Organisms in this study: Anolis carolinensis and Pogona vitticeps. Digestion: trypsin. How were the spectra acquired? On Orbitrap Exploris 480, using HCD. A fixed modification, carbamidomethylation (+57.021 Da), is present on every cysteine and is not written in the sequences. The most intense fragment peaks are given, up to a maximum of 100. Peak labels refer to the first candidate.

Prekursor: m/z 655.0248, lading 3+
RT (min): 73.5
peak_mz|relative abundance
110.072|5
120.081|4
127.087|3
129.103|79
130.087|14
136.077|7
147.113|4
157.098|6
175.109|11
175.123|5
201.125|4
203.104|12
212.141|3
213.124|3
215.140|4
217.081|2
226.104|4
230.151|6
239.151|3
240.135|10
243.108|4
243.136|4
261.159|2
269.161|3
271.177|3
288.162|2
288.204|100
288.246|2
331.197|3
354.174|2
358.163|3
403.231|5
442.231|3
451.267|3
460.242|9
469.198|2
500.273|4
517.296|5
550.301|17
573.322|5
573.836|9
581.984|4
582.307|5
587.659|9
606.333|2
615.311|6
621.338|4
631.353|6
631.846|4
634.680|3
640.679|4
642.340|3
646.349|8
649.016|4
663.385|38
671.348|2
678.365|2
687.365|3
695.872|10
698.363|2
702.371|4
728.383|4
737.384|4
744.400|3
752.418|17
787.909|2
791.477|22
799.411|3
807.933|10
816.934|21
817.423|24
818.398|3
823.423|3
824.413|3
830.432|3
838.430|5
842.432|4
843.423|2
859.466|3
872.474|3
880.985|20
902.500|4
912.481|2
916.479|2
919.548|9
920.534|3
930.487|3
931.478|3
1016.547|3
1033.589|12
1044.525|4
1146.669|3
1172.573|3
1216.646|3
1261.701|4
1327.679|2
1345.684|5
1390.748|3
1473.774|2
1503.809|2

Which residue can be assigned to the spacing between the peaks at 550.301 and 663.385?
Between the peaks lies a gap of 113.084, matching leucine or isoleucine (L/I), for which the residue mass is 113.084.

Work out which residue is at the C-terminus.
Arginine, R.

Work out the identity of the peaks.
- 288.204: y2
- 403.231: y3
- 550.301: y4
- 663.385: y5
- 791.477: y6
- 919.548: y7
- 1033.589: y8
- 517.296: y8^2
- 1146.669: y9
- 573.836: y9^2
- 1261.701: y10
- 631.353: y10^2
- 1390.748: y11
- 695.872: y11^2
- 1503.809: y12
- 752.418: y12^2
- 816.934: y13^2
- 880.985: y14^2
- 587.659: y14^3
- 621.338: y15^3
- 203.104: b2
- 331.197: b3
- 460.242: b4
- 573.322: b5
- 702.371: b6
- 930.487: b8
- 1044.525: b9
- 1172.573: b10
- 838.430: b14^2
- 271.177: y2-17
- 646.349: y5-17
- 902.500: y7-17
- 451.267: y7-18^2
- 1016.547: y8-17
- 687.365: y11-17^2
- 807.933: y13-18^2
- 872.474: y14-17^2
- 157.098: b3-18^2
- 442.231: b4-18
- 912.481: b8-18
- 642.340: b11-17^2
- 175.109: a2
- 649.016: precursor-18^3
- 212.141: int TK-18
- 215.140: int EL-28
- 230.151: int TK
- 243.108: int NQ
- 243.136: int EL
- 261.159: int LF
- 358.163: int LED
- 500.273: int KELE
- 120.081: F immonium

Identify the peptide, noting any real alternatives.
TTKELEDLNQKLFDLR
Assignment confidence: confident, 99%